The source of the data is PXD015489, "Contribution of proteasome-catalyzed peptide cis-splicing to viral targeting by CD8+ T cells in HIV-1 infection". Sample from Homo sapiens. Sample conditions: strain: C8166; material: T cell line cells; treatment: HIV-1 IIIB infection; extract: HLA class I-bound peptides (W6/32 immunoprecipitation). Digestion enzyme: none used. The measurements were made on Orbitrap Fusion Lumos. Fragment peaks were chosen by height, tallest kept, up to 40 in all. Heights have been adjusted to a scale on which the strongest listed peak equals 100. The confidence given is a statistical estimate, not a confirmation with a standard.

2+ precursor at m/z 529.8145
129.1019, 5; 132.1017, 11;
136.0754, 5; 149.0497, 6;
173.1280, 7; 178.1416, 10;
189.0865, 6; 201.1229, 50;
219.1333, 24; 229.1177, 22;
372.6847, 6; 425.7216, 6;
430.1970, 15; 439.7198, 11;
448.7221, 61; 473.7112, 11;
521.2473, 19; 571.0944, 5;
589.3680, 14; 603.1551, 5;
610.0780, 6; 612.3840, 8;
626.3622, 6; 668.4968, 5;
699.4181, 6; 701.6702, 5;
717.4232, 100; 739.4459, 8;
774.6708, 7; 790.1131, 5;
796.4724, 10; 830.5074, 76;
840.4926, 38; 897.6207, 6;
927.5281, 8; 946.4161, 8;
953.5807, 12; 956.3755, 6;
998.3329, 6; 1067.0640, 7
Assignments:
132.10,y(1) +L
219.13,y(2) +S
589.37,y(5) +RTL
717.42,y(6) +Q
830.51,y(7) +L
229.12,b(2) +LD
626.36,b(5) +LQR
840.49,b(7) +TL
927.53,b(8) +S
699.42,y(6)-H2O
201.12,a(2)
Putative peptide: LDLQRTLSL
Estimated confidence: secure
Modifications: none | Error: +1.2 ppm | Explained intensity: 56% | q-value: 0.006 | Measured neutral mass: 1057.614 Da